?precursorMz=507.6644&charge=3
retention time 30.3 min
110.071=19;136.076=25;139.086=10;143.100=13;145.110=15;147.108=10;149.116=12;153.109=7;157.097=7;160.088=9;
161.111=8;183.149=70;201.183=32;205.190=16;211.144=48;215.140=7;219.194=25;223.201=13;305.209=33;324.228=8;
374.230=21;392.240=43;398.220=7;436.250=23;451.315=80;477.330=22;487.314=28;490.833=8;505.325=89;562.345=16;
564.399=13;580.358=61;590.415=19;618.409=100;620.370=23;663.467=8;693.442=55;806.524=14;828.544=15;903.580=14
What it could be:
1) (itraq8)-SLIPLLEK(itraq8) [0.99]
Modified residues: an iTRAQ 8-plex tag on the N-terminus and an iTRAQ 8-plex tag on K8
Molecular formula: C57[13C]14H125N15[15N]2O18
Calculated mass: 1519.9799 Da
Precursor error: -5.6 ppm
Backbone bonds with an ion: 7 of 7
Precursor neutral mass: 1519.971 Da
Interpreted peaks: {"b3": 618.409, "b2": 505.325, "y1": 451.315, "int. IP-28": 183.149, "y2": 580.358, "y3": 693.442, "int. IP": 211.144, "b1": 392.240, "whole tag": 305.209, "b2-18": 487.314, "a2": 477.330, "a3": 590.415, "y2-18": 562.345, "b5": 828.544, "y5": 903.580, "y4": 806.524, "int. LIP": 324.228}

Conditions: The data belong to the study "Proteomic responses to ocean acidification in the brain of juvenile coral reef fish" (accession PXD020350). The sample originates from Acanthochromis polyacanthus. Conditions of this sample: material: whole brain; time: juvenile, 5 weeks old; extract: protein, tryptic peptides, SCX fractionated; mixed channels: control and elevated CO2 (short-term, long-term, inter-generational) for sensitive and tolerant parental phenotypes. Proteins were proteolysed with trypsin. The instrument in this experiment was Q Exactive HF.